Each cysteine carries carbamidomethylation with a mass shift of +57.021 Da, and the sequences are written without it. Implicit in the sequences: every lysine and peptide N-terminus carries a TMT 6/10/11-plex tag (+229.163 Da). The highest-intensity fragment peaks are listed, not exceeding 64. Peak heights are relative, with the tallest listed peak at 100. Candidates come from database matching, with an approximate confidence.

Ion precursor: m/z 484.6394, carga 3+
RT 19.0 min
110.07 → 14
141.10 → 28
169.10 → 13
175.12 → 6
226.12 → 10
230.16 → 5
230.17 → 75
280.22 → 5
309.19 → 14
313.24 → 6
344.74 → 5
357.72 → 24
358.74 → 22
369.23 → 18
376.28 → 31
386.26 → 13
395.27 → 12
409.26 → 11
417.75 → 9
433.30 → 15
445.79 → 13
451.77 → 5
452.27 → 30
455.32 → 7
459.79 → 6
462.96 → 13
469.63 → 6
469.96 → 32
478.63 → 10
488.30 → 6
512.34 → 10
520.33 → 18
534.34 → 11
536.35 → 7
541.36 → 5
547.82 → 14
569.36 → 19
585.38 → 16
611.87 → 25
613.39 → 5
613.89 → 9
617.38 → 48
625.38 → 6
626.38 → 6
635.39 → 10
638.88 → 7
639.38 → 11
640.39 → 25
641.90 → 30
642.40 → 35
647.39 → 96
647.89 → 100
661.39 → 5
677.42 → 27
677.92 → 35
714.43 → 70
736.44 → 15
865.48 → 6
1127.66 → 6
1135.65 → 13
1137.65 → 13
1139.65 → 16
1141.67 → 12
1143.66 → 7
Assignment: KETTGTK
Confidence: almost certain, 99%
Matched intensity: 22%; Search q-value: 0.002; Taxon: Felis catus
Peaks accounted for: 230.16 = y2-H2O 2+, 230.17 = tag ion, 309.19 = y4-H2O 2+, 358.74 = b2 2+, 376.28 = y1, 409.26 = b3 2+, 459.79 = b4 2+, 478.63 = parent-H2O 3+, 488.30 = b5 2+, 534.34 = y3, 617.38 = y4-H2O, 635.39 = y4, 736.44 = y5, 865.48 = y6

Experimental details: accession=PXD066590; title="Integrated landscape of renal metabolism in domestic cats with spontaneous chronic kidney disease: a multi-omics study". Biological source: Felis catus. Experimental condition: material: kidney medulla. Digest: trypsin. The instrument was Orbitrap Fusion Lumos.